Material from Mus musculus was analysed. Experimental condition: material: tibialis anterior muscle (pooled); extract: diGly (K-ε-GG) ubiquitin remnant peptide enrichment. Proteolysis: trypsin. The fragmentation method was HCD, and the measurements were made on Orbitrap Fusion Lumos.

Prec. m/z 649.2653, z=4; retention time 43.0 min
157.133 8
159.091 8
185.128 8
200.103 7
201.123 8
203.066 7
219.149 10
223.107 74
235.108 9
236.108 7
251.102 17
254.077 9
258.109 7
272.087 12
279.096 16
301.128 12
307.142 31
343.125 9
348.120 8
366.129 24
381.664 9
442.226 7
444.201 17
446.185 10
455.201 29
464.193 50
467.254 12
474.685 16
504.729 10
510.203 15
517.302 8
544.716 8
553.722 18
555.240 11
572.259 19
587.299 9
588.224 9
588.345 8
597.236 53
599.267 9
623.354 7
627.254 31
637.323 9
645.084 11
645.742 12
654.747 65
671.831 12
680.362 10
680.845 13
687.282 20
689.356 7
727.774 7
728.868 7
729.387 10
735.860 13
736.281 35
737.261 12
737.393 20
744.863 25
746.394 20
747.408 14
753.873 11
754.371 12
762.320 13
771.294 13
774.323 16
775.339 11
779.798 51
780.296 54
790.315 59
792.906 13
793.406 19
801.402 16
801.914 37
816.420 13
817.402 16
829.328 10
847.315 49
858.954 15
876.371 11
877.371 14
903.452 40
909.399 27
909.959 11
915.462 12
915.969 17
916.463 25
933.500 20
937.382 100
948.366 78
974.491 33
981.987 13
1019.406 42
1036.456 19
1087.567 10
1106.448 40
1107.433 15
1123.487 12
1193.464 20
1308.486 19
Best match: YYHYYFVSYDSSATC(+57.02)DQHC(+57.02)K (confident, 99%)
Molecular formula: C116H152N28O37S2; Theoretical neutral mass: 2593.0315 Da; Matched intensity: 59%; Bonds covered: 16 of 19; Protein: Cyclic GMP-AMP phosphodiesterase SMPDL3A (Smpdl3a, P70158); Residues: 403-422; Protein's organism: Mus musculus; Neutral mass: 2593.032 Da; Residues whose order the peaks leave open: Y1-H3, C19-K20
Peaks accounted for: y2 (307.14); y3 (444.20); y4 (572.26); y5 (687.28); y6 (847.32); y7 (948.37); y7++ (474.69); y8 (1019.41); y8++ (510.20); y9 (1106.45); y9++ (553.72); y10 (1193.46); y10++ (597.24); y11 (1308.49); y11++ (654.75); y12++ (736.28); y13++ (779.80); y14++ (829.33); b3 (464.19); b4 (627.25); b5 (790.32); b6 (937.38); b7 (1036.46); b8 (1123.49); y4-NH3 (555.24); y9-H2O++ (544.72); y10-H2O++ (588.22); y11-H2O++ (645.74); y12-NH3++ (727.77); y13-NH3++ (771.29); b3-H2O (446.19); a5 (762.32); int(DS) (203.07); int(SY-CO) (223.11); int(SY) (251.10); int(YD) (279.10); int(YH) (301.13); int(SYD-H2O) (348.12); int(SYD) (366.13); y13++ isotope (780.30)
Likely interfering peptide: ESLIM(+15.99)HHVLNTSQLASSYQYKK (4+, m/z 649.08): y5 (729.39); y6 (816.42); y7 (903.45); y8 (974.49)